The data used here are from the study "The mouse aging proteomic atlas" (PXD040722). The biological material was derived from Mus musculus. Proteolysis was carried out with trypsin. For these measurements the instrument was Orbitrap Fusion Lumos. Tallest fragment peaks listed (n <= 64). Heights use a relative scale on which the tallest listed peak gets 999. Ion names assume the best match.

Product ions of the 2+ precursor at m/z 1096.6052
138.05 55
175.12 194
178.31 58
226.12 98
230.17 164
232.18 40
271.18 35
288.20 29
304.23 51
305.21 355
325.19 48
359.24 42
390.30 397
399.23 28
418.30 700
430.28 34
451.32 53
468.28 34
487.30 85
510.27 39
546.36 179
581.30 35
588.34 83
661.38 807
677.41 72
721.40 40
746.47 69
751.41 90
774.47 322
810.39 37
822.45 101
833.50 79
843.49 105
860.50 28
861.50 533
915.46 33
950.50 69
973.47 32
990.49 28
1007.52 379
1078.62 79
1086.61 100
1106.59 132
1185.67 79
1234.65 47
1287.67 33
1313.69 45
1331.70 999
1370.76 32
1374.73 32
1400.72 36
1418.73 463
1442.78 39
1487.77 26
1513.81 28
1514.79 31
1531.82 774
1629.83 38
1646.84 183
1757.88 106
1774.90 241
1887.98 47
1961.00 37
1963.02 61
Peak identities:
y1	175.12
PQ internal	226.12
y2-NH3	271.18
y2	288.20
intact tag	305.21
PQV internal	325.19
y3	359.24
a1	390.30
b1	418.30
y4	430.28
y5	487.30
PQVGQ internal	510.27
b2	546.36
PQVGQA internal	581.30
y6	588.34
b3	661.38
a4	746.47
y7	751.41
b4	774.47
y8	822.45
a5	833.50
b5-H2O	843.49
b5	861.50
y9	950.50
y10-NH3	990.49
y10	1007.52
b7	1086.61
y11	1106.59
b8	1185.67
y12	1234.65
y13-H2O	1313.69
y13	1331.70
b10	1370.76
y14-H2O	1400.72
y14	1418.73
y15-H2O	1513.81
y15-NH3	1514.79
y15	1531.82
y16-NH3	1629.83
y16	1646.84
y17-NH3	1757.88
y17	1774.90
b16-NH3	1887.98
Interpretation: [+304.2071]-IQDLSPQVGQAYTGAALR
Estimated confidence: near certain, 99%
PTMs: a TMTpro tag on the N-terminus; Molecular formula: C90[13C]7H159N25[15N]2O30; Share of listed intensity explained: 89%; Bond coverage: 17 of 17; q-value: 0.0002; Protein: Collagen alpha-6(VI) chain (Col6a6, Q8C6K9); Position in protein: 295-312; Species: Mus musculus